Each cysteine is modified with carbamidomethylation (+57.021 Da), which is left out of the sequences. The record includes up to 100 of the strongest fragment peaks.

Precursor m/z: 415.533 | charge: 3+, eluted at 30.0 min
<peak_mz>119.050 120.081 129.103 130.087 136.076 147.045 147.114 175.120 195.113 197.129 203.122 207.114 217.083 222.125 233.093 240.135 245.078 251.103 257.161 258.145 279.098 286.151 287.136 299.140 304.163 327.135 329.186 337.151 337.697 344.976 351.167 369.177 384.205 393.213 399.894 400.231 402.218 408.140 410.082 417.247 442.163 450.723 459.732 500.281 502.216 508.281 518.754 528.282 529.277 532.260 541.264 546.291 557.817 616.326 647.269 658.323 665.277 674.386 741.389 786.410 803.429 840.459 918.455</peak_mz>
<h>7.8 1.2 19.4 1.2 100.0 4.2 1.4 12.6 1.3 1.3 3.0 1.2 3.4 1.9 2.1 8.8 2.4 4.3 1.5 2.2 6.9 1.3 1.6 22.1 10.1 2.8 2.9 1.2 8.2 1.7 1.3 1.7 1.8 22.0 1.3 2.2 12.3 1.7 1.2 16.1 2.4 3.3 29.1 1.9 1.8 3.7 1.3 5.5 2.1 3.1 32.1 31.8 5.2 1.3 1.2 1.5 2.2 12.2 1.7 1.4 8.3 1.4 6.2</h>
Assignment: YYDEKEIER
ID confidence: firm, 99%
Modifications: none; Elemental formula: C55H81N13O20; Intensity explained: 82%; Source protein: V-type proton ATPase subunit C 2 (ATP6V1C2, Q8NEY4); Organism: Homo sapiens; Neutral mass: 1243.577 Da
Fragment matches: 175.120 -> y1 +R, 304.163 -> y2 +E, 417.247 -> y3 +I, 546.291 -> y4 +E, 674.386 -> y5 +K, 337.697 -> y5(2+), 803.429 -> y6 +E, 402.218 -> y6(2+), 918.455 -> y7 +D, 459.732 -> y7(2+), 541.264 -> y8(2+) +Y, 327.135 -> b2 +YY, 442.163 -> b3 +D, 286.151 -> y2-H2O, 287.136 -> y2-NH3, 528.282 -> y4-H2O, 329.186 -> y5-NH3(2+), 786.410 -> y6-NH3, 393.213 -> y6-H2O(2+), 450.723 -> y7-H2O(2+), 532.260 -> y8-H2O(2+), 299.140 -> a2, 217.083 -> int(DE-CO), 240.135 -> int(EK-H2O), 245.078 -> int(DE), 251.103 -> int(YD-CO), 258.145 -> int(EK), 279.098 -> int(YD), 408.140 -> int(YDE), 502.216 -> int(DEKE), 136.076 -> immonium Y

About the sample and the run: The sample derives from Homo sapiens. Tandem mass spectra were obtained by HCD.